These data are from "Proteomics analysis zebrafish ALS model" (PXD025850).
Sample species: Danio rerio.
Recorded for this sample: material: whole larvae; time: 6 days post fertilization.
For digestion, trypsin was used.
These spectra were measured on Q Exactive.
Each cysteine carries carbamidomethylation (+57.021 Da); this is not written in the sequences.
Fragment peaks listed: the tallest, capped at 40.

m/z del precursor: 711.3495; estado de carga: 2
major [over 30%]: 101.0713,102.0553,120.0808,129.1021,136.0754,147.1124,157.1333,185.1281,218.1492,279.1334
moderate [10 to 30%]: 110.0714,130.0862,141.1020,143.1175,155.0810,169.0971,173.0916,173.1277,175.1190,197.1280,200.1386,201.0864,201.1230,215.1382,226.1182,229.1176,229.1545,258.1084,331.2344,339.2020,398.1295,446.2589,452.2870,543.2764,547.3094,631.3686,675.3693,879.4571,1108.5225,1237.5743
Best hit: LAEGGDGFQTDIAK (99%)
Molecular formula: C61H96N16O23; Calculated monoisotopic mass: 1420.6834 Da; Error: +0.7 ppm; Intensity explained: 64%; Observed mass: 1420.684 Da
Fragment assignments: {"b2": 185.1281, "a2": 157.1333, "immonium F": 120.0808, "y1-H2O": 129.1021, "y1": 147.1124, "immonium E": 102.0553, "immonium Q": 101.0713, "y2": 218.1492, "int(AE)": 201.0864, "y11": 1108.5225, "y5": 547.3094, "int(AE-CO)": 173.0916, "y2-NH3": 201.1230, "y8": 879.4571, "y1-NH3": 130.0862, "y6": 675.3693, "y2-H2O": 200.1386, "y4": 446.2589, "y3": 331.2344, "int(AEG)": 258.1084, "int(DI)": 229.1176, "y12": 1237.5743}